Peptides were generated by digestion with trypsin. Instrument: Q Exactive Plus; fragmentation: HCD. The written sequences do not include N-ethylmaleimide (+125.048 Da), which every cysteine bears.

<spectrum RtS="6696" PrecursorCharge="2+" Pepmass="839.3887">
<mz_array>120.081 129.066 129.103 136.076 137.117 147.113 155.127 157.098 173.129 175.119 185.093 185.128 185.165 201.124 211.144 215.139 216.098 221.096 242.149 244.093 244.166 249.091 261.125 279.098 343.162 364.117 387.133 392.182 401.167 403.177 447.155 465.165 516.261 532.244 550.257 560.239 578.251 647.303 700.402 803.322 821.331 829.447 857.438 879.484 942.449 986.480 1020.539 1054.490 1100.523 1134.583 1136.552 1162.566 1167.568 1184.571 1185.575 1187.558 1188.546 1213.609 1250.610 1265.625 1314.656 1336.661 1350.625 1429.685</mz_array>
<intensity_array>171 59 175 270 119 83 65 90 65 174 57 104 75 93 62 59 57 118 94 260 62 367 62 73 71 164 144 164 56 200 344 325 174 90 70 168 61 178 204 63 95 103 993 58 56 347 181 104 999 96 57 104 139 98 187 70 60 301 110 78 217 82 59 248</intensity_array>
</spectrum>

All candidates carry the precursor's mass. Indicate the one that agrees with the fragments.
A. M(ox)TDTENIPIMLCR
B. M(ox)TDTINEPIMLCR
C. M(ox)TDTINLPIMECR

Final answer: B, M(ox)TDTINEPIMLCR. The b and y ion matches total 12 for A, 15 for B and 11 for C.

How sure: 99%
Assigned peaks:
175.119 → y1
403.177 → y2
516.261 → y3
647.303 → y4
857.438 → y6
986.480 → y7
1100.523 → y8
1213.609 → y9
1314.656 → y10
1429.685 → y11
249.091 → b2
364.117 → b3
465.165 → b4
578.251 → b5
821.331 → b7
185.093 → b2-CH4SO
401.167 → b4-CH4SO
447.155 → b4-H2O
560.239 → b5-H2O
803.322 → b7-H2O
221.096 → a2
550.257 → a5
211.144 → PI internal
215.139 → TI internal
216.098 → NE-CO internal
244.093 → NE internal